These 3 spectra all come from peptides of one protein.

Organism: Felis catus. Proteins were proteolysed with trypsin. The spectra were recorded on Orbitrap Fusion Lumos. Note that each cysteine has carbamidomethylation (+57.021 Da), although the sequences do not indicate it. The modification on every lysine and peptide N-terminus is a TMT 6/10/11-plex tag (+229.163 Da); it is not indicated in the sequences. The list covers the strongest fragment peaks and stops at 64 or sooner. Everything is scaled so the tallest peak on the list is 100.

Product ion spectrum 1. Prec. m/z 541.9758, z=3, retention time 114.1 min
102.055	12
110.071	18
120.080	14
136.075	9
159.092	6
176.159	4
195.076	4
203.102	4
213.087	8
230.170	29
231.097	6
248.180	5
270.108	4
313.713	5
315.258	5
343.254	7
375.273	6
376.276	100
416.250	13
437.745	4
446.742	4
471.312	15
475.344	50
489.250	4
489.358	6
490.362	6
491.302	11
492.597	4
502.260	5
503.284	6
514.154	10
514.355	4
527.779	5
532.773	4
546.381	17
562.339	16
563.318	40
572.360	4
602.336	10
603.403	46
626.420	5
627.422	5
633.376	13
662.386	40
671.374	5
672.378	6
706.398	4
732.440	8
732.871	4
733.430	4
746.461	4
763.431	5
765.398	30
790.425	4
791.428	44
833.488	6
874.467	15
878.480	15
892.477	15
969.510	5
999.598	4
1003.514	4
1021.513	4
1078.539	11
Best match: WFVETEGAVK, very high
Identified fragments: 102.055 is immonium E; 120.080 is immonium F; 159.092 is immonium W; 203.102 is int(ET-28); 213.087 is int(ET-18); 230.170 is whole tag; 231.097 is int(ET); 376.276 is y1; 416.250 is b1; 475.344 is y2; 546.381 is y3; 563.318 is b2; 603.403 is y4; 662.386 is b3; 732.440 is y5; 763.431 is a4; 791.428 is b4; 833.488 is y6; 874.467 is b5-18; 892.477 is b5; 1003.514 is b6-18; 1021.513 is b6; 1078.539 is b7
Likely co-fragmented peptide: SGDLYILAADK (3+, m/z 541.98): 489.250 is b3; 491.302 is y2; 562.339 is y3; 602.336 is b4; 633.376 is y4; 746.461 is y5; 765.398 is b5; 878.480 is b6

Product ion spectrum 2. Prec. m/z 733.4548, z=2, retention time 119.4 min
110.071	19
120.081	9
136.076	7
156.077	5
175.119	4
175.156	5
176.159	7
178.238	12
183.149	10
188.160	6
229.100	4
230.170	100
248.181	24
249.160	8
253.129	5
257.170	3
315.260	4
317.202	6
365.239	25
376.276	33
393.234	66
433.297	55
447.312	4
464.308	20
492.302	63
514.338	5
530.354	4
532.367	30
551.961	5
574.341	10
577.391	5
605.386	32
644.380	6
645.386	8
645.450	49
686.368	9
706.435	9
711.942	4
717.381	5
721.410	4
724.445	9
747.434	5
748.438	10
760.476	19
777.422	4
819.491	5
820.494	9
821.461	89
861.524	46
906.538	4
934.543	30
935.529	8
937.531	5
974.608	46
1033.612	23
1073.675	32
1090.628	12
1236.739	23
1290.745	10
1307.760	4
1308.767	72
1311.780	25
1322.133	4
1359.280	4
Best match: YVITDIVGK, very high
Identified fragments: 136.076 is immonium Y; 230.170 is whole tag; 365.239 is a1; 376.276 is y1; 393.234 is b1; 433.297 is y2; 464.308 is a2; 492.302 is b2; 532.367 is y3; 577.391 is a3; 605.386 is b3; 645.450 is y4; 706.435 is b4; 724.445 is prec-18^2; 760.476 is y5; 821.461 is b5; 861.524 is y6; 934.543 is b6; 974.608 is y7; 1033.612 is b7; 1073.675 is y8; 1090.628 is b8

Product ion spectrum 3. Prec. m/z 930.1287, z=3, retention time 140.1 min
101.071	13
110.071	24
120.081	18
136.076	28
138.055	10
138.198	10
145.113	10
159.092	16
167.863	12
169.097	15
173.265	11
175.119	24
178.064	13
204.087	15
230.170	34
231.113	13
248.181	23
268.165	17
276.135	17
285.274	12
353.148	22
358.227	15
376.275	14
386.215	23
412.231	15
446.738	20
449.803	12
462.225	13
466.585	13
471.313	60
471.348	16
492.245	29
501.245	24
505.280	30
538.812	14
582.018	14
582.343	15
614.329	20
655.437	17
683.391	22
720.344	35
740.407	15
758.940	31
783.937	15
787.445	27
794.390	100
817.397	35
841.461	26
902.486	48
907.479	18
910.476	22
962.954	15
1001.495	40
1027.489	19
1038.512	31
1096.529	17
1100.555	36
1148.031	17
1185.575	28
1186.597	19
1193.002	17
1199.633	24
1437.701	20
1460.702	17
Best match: QLPDGTCVVEFQFMLPSSHPNR, very high
Identified fragments: 101.071 is immonium Q; 110.071 is immonium H; 120.081 is immonium F; 175.119 is y1; 230.170 is whole tag; 358.227 is b1; 386.215 is y3; 471.313 is b2; 683.391 is b4; 740.407 is b5; 794.390 is y7; 841.461 is b6; 907.479 is y8; 1001.495 is b7; 1038.512 is y9; 1100.555 is b8; 1185.575 is y10; 1199.633 is b9; 1460.702 is y12

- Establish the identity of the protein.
  acetyl-CoA carboxylase (ACACB, A0ABI8AE72).